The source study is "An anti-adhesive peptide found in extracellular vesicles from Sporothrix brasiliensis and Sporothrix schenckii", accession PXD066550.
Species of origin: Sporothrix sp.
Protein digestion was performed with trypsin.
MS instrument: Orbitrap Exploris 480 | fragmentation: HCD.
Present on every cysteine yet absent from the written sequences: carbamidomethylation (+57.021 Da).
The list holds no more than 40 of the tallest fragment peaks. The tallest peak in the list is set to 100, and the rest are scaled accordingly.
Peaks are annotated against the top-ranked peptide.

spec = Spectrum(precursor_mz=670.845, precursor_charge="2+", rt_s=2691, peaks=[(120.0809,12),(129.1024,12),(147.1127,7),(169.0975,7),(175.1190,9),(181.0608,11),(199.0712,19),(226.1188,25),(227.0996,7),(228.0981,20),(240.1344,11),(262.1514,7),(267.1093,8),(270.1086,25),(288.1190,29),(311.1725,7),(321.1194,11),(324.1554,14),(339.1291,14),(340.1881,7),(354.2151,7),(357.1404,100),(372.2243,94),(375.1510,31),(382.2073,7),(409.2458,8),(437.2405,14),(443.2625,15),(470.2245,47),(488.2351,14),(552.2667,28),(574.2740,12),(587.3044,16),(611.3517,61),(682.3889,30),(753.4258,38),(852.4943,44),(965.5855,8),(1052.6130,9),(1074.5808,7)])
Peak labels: 175.1190 = y1 +R | 1074.5808 = y10 | 267.1093 = b2 +HE
Leading candidate: HEILEVSDVSGR
How sure: tentative